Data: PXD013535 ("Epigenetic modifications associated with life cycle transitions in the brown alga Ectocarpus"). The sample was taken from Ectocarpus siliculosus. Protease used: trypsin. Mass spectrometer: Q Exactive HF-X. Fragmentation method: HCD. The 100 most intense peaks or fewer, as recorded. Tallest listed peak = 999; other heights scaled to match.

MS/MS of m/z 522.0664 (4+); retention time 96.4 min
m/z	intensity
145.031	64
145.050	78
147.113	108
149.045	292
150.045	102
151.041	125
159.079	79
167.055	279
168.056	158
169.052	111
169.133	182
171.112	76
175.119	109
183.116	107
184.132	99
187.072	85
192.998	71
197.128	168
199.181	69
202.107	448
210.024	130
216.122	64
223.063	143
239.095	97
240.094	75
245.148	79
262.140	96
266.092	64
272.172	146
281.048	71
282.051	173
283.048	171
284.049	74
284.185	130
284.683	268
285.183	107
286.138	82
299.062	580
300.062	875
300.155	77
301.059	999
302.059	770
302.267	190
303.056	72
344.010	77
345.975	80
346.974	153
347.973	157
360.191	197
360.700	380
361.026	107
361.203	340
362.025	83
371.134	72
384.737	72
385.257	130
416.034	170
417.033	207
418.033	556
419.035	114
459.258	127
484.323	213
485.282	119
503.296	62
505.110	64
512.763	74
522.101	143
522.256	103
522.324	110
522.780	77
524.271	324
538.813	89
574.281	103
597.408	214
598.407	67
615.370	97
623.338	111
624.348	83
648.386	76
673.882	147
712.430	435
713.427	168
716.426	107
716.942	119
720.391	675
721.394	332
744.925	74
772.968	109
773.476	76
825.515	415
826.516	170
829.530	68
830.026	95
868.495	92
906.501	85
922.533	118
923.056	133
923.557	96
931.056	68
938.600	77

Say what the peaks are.
y1 +R at 175.119, y2 +P at 272.172, y3 +I at 385.257, y4 +V at 484.323, y5 +L at 597.408, y6 +D at 712.430, y7 +I at 825.515, y8 +L at 938.600, y12 2+ at 716.426, y13 2+ +L at 772.968, y14 2+ +L at 829.530, y16 3+ +GE at 615.370, y17 3+ +V at 648.386, b14 2+ at 744.925, y5 iso1 at 598.407, y6 iso1 at 713.427, y13 2+ iso1 at 773.476, y7 iso1 at 826.516, y14 2+ iso1 at 830.026

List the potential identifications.
AAVGELLKLDHLIDLVIPR - 99%

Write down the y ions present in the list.
y1, y2, y3, y4, y5, y6, y7, y8, y12, y13, y14, y16 and y17.

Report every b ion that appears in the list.
b14.

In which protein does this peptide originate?
Delta-1-pyrroline-5-carboxylate synthase (P5CS, D7G5M6), residues 407 to 425.